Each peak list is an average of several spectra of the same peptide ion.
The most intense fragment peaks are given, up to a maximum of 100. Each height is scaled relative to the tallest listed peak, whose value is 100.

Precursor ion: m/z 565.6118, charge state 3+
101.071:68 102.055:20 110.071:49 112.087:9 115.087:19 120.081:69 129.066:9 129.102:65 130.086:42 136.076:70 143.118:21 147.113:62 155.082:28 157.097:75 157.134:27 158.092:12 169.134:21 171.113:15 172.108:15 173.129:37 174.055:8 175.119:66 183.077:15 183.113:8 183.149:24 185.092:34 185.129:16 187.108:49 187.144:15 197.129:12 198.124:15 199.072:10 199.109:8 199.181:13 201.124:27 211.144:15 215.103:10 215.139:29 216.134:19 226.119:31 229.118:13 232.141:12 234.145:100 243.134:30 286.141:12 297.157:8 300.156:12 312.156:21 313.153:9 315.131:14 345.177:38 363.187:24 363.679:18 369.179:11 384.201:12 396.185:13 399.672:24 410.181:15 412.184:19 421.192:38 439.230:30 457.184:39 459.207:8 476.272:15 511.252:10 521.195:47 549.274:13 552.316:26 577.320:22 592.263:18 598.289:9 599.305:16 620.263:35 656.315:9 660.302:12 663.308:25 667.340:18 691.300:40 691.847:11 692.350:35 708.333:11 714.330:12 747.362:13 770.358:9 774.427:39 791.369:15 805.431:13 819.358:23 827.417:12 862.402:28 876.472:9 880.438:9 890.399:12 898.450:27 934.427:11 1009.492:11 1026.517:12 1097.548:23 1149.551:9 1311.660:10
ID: SPQADVAQALDTLESK + a sodium ion in place of a proton (+21.982 Da) (site open), probability 99%
Protein match: Nicotinate phosphoribosyltransferase (pncB, P18133) | Residues: 138-153 | Organism: Escherichia coli
Annotated peaks:
147.113: y1
234.145: y2
363.187: y3
476.272: y4
577.320: y5
692.350: y6
805.431: y7
876.472: y8
1311.660: y12
656.315: y12++
691.847: y13++
185.092: b2
313.153: b3
521.195: b5
620.263: b6
691.300: b7
819.358: b8
890.399: b9
129.102: y1-H2O
130.086: y1-NH3
216.134: y2-H2O
345.177: y3-H2O
747.362: y14-NH3++
157.097: a2
592.263: a6
663.308: a7
791.369: a8
862.402: a9
297.157: int. PQA
300.156: int. ALD
459.207: int. DTLE
101.071: imm Q
102.055: imm E

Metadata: The sample originates from Escherichia coli. Peptide fragmentation: HCD.